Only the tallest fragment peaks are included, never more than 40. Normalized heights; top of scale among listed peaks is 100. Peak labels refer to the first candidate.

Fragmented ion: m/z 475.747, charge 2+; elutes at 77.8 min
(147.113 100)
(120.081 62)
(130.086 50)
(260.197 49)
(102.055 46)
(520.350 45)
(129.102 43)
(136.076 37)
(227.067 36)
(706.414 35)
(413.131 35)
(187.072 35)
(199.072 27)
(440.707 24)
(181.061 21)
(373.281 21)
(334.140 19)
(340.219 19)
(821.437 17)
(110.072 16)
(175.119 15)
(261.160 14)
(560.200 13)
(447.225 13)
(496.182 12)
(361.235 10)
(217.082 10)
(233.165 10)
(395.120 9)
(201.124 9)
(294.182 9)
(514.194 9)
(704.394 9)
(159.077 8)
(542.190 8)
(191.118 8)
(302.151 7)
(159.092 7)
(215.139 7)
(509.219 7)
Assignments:
m/z 147.113: y(1)
m/z 260.197: y(2)
m/z 373.281: y(3)
m/z 520.350: y(4)
m/z 706.414: y(6)
m/z 821.437: y(7)
m/z 129.102: y(1)-H2O
m/z 130.086: y(1)-NH3
m/z 227.067: b(2)-H2O
m/z 413.131: b(4)-H2O
m/z 560.200: b(5)-H2O
m/z 102.055: a(1)
m/z 217.082: a(2)
m/z 159.077: internal GE-CO
m/z 187.072: internal GE
m/z 233.165: internal FL-CO
m/z 261.160: internal FL
m/z 334.140: internal GEF
m/z 447.225: internal GEFL
m/z 120.081: imm F
Hits:
- EDGEFLIK	99%
Monoisotopic mass: 949.4757 Da; Explained intensity: 71%; Cleavages seen: 6 of 7; Measured neutral mass: 949.479 Da

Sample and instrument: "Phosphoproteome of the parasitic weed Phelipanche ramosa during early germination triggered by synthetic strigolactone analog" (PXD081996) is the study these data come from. Phenol protein extraction with phosphatase inhibitors, SP3 trypsin digestion, TiO2 phosphopeptide enrichment; nanoLC (PepMap Neo C18, 120 min gradient) on Orbitrap Exploris 240, data-dependent HCD, label-free. Recorded for this sample: organism: Phelipanche ramosa; material: seeds. Protein cleavage by trypsin. Data were collected with HCD fragmentation on Orbitrap Exploris 240.